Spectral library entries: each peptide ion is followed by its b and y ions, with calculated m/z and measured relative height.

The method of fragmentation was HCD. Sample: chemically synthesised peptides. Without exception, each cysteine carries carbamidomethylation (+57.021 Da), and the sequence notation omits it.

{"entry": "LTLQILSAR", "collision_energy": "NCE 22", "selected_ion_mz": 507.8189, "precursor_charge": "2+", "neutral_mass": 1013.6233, "ms2": [[175.119,50,"y(1)"],[215.139,639,"b(2)"],[246.156,90,"y(2)"],[328.223,50,"b(3)"],[333.188,500,"y(3)"],[344.211,90,"y(6)++"],[400.753,929,"y(7)++"],[446.272,809,"y(4)"],[451.277,170,"y(8)++"],[456.282,350,"b(4)"],[559.356,929,"y(5)"],[569.366,270,"b(5)"],[682.450,120,"b(6)"],[687.415,909,"y(6)"],[769.482,20,"b(7)"],[800.499,999,"y(7)"],[901.547,260,"y(8)"]]}

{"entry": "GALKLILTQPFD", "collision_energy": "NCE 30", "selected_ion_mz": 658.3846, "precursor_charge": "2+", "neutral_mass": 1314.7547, "ms2": [[129.066,10,"b(2)"],[134.045,20,"y(1)"],[242.150,30,"b(3)"],[281.113,210,"y(2)"],[370.245,40,"b(4)"],[378.166,999,"y(3)"],[405.776,20,"b(8)++"],[483.329,130,"b(5)"],[506.225,40,"y(4)"],[594.355,20,"y(10)++"],[596.413,220,"b(6)"],[709.497,160,"b(7)"],[720.356,10,"y(6)"],[810.545,100,"b(8)"],[938.603,230,"b(9)"]]}

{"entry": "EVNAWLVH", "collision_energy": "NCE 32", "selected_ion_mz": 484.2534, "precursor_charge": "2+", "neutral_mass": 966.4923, "ms2": [[156.077,999,"y(1)"],[229.118,80,"b(2)"],[255.145,579,"y(2)"],[343.161,30,"b(3)"],[368.229,320,"y(3)"],[414.198,10,"b(4)"],[554.309,280,"y(4)"],[625.346,130,"y(5)"],[739.389,170,"y(6)"]]}

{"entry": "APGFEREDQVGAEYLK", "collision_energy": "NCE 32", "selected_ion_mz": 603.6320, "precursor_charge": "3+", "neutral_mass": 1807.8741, "ms2": [[147.113,160,"y(1)"],[169.097,110,"b(2)"],[226.119,10,"b(3)"],[260.197,110,"y(2)"],[423.260,80,"y(3)"],[451.704,10,"b(8)++"],[552.303,30,"y(4)"],[593.778,50,"b(11)++"],[623.340,40,"y(5)"],[629.297,10,"b(12)++"],[654.333,30,"y(11)++"],[680.361,310,"y(6)"],[693.818,10,"b(13)++"],[718.854,90,"y(12)++"],[779.430,100,"y(7)"],[792.389,180,"y(13)++"],[820.899,999,"y(14)++"],[869.426,160,"y(15)++"],[902.400,40,"b(8)"],[907.488,50,"y(8)"]]}

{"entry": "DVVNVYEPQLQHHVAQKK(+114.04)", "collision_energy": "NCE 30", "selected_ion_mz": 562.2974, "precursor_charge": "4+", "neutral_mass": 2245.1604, "ms2": [[215.103,300,"b(2)"],[261.156,60,"y(1)"],[314.171,50,"b(3)"],[389.251,60,"y(2)"],[412.741,20,"y(6)++"],[428.214,50,"b(4)"],[476.600,190,"y(11)+++"],[481.270,30,"y(7)++"],[517.309,20,"y(3)"],[527.282,30,"b(5)"],[545.299,20,"y(8)++"],[573.969,30,"y(13)+++"],[588.346,70,"y(4)"],[601.841,80,"y(9)++"],[606.992,10,"y(14)+++"],[665.871,30,"y(10)++"],[687.415,40,"y(5)"],[714.397,999,"y(11)++"],[778.918,160,"y(12)++"],[824.474,40,"y(6)"],[860.450,490,"y(13)++"],[865.436,40,"b(15)++"],[909.984,120,"y(14)++"],[961.533,40,"y(7)"],[967.006,30,"y(15)++"],[1089.591,20,"y(8)"],[1202.675,10,"y(9)"]]}

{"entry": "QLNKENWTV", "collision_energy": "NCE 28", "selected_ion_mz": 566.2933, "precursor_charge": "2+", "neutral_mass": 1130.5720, "ms2": [[118.086,250,"y(1)"],[219.134,999,"y(2)"],[242.150,250,"b(2)"],[502.264,125,"y(8)++"],[507.754,250,"b(8)++"],[727.373,250,"b(6)"],[890.437,624,"y(7)"],[913.453,250,"b(7)"]]}

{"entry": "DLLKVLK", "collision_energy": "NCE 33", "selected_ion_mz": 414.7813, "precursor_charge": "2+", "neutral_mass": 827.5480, "ms2": [[147.113,549,"y(1)"],[229.118,500,"b(2)"],[260.197,450,"y(2)"],[300.726,75,"y(5)++"],[342.202,125,"b(3)"],[357.268,150,"y(6)++"],[359.265,450,"y(3)"],[470.297,75,"b(4)"],[487.360,524,"y(4)"],[569.366,250,"b(5)"],[600.444,999,"y(5)"],[682.450,75,"b(6)"],[713.528,25,"y(6)"]]}

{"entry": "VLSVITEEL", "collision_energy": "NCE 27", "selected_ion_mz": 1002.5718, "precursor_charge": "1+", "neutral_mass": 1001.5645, "ms2": [[132.102,43,"y(1)"],[213.160,328,"b(2)"],[261.145,128,"y(2)"],[300.192,699,"b(3)"],[390.187,86,"y(3)"],[399.260,999,"b(4)"],[491.235,228,"y(4)"],[512.344,457,"b(5)"],[604.319,257,"y(5)"],[613.392,200,"b(6)"],[703.387,43,"y(6)"],[742.435,171,"b(7)"],[790.419,29,"y(7)"],[871.477,185,"b(8)"]]}

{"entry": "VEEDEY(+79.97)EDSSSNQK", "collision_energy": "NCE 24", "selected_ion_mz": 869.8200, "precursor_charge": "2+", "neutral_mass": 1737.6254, "ms2": [[147.113,100,"y(1)"],[229.118,859,"b(2)"],[275.171,100,"y(2)"],[358.161,360,"b(3)"],[389.214,160,"y(3)"],[473.188,290,"b(4)"],[476.246,260,"y(4)"],[563.278,320,"y(5)"],[602.230,210,"b(5)"],[633.730,50,"y(10)++"],[650.310,400,"y(6)"],[691.243,50,"y(11)++"],[755.765,999,"y(12)++"],[765.337,450,"y(7)"],[820.286,260,"y(13)++"],[845.260,220,"b(6)"],[894.380,519,"y(8)"],[974.303,140,"b(7)"],[1089.330,160,"b(8)"],[1137.410,639,"y(9)"],[1176.362,50,"b(9)"],[1263.394,40,"b(10)"],[1266.452,250,"y(10)"],[1381.479,549,"y(11)"]]}

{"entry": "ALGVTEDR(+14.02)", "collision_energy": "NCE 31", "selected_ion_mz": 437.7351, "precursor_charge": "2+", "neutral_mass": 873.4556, "ms2": [[185.128,220,"b(2)"],[189.135,150,"y(1)"],[242.150,160,"b(3)"],[267.630,10,"y(4)++"],[304.162,110,"y(2)"],[433.204,60,"y(3)"],[534.252,440,"y(4)"],[633.320,90,"y(5)"],[690.342,999,"y(6)"],[803.426,20,"y(7)"]]}

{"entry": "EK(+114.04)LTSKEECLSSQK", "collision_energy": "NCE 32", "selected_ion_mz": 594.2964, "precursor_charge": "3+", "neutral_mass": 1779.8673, "ms2": [[147.113,260,"y(1)"],[243.140,30,"b(3)++"],[275.171,90,"y(2)"],[361.679,40,"y(6)++"],[362.203,210,"y(3)"],[372.188,160,"b(2)"],[449.235,519,"y(4)"],[465.748,20,"b(7)++"],[485.272,100,"b(3)"],[530.269,70,"b(8)++"],[554.769,220,"y(9)++"],[562.320,280,"y(5)"],[586.320,30,"b(4)"],[598.285,430,"y(10)++"],[610.285,20,"b(9)++"],[648.809,789,"y(11)++"],[673.352,30,"b(5)"],[705.351,999,"y(12)++"],[722.350,390,"y(6)"],[826.420,50,"y(13)++"],[851.393,330,"y(7)"],[980.435,340,"y(8)"],[1059.532,10,"b(8)"],[1108.530,60,"y(9)"],[1195.562,80,"y(10)"],[1296.610,30,"y(11)"]]}